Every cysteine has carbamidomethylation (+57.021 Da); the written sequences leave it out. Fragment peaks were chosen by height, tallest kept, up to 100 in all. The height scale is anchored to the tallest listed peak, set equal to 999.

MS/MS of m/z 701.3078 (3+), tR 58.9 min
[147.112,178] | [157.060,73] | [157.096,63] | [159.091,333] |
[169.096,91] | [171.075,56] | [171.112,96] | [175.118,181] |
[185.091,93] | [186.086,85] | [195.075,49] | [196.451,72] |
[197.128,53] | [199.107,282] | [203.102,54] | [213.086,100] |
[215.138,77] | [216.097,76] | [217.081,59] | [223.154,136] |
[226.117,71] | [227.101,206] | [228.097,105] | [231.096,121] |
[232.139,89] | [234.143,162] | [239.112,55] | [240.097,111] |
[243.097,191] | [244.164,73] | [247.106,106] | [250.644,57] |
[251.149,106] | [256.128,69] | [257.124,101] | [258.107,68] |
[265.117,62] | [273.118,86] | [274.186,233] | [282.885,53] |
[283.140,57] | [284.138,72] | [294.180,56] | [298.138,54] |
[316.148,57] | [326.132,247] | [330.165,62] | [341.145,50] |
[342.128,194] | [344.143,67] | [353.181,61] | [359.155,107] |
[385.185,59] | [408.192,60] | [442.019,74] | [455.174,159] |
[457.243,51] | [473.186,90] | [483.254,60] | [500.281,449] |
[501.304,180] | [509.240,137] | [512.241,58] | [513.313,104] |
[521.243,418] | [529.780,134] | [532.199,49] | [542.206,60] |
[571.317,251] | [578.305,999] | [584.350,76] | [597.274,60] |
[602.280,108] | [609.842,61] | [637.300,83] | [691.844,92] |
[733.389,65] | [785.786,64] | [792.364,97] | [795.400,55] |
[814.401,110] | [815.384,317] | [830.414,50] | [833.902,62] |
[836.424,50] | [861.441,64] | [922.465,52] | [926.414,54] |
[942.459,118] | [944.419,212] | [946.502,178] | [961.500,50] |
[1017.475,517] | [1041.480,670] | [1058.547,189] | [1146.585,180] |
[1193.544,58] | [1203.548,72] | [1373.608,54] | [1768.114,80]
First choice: [Acetyl]-AETEQQSGSTPEDEAPEVR [0.99]
Mods: acetylation on the N-terminus
Theoretical neutral mass: 2100.9084 Da
Explained intensity: 35%
Backbone bonds with an ion: 11 of 18
From protein: Serine/threonine-protein phosphatase 2A activator (PTPA, A0A671VC13)
Neutral mass: 2100.902 Da
Residues whose order the peaks leave open: A1-E2, S7-T10, D13-E14, P16-E17
Explained peaks:
175.118,y1
243.097,b2
250.644,y4++
273.118,internal QSG
274.186,y2
298.138,internal EAP
316.148,a3
326.132,b3-H2O
341.145,internal TEQ-H2O
342.128,internal PED
344.143,b3
359.155,internal TEQ
408.192,y7++
455.174,b4-H2O
473.186,b4
483.254,y4-NH3
500.281,y4
512.241,y9-H2O++
521.243,y9++
542.206,internal PEDEA
571.317,y5
815.384,y7
926.414,y8-H2O
944.419,y8
1041.480,y9
1373.608,y13

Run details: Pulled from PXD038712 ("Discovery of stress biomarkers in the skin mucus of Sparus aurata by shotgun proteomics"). The sample under study is from Sparus aurata. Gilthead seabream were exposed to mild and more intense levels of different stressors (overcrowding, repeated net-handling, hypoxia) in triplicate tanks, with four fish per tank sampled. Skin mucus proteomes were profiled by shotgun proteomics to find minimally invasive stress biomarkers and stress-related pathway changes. Sample details: material: skin mucus; treatment: repeated net-handling. Protease for the digest: trypsin. Instrument for these spectra: Q Exactive.